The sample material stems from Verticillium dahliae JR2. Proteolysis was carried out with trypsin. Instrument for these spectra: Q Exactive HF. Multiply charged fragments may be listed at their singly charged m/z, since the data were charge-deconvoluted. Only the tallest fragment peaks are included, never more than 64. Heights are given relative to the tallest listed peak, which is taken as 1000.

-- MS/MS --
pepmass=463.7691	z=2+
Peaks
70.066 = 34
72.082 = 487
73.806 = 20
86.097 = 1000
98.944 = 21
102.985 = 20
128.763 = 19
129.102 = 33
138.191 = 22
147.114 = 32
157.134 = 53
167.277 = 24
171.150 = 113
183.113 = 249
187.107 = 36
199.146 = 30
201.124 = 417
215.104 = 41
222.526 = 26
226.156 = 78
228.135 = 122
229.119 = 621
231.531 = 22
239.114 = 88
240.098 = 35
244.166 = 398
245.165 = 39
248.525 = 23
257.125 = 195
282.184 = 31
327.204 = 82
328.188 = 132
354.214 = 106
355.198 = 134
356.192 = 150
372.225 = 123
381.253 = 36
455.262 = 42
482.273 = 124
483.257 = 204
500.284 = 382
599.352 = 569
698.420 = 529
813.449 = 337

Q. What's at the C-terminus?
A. K (lysine).

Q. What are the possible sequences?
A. LDVVQQPK, firm, 99%

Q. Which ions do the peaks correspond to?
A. P immonium 70.066 | V immonium 72.082 | L/I immonium 86.097 | y(1)-H2O 129.102 | y(1) 147.114 | int(VV-CO) 171.150 | int(DV-CO) 187.107 | int(VV) 199.146 | a(2) 201.124 | int(DV) 215.104 | y(2)-H2O 226.156 | int(VQ) 228.135 | b(2) 229.119 | y(2) 244.166 | int(QQ) 257.125 | int(VVQ) 327.204 | b(3) 328.188 | y(3)-H2O 354.214 | y(3)-NH3 355.198 | int(VQQ) 356.192 | y(3) 372.225 | int(VVQQ) 455.262 | y(4)-H2O 482.273 | y(4)-NH3 483.257 | y(4) 500.284 | y(5) 599.352 | y(6) 698.420 | y(7) 813.449

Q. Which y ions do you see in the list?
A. y1, y2, y3, y4, y5, y6 and y7.

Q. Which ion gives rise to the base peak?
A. Assignment for m/z 86.097: L/I immonium, i.e. the immonium ion of leucine or isoleucine.

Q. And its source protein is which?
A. Velvet domain-containing protein (BJF96_g4857, A0AA44WIH9), residues 138 to 145 (other genes whose proteins hold it: 1).

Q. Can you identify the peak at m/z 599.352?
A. Identity of m/z 599.352: y(5) - the last 5 residues (VQQPK), charge 1+.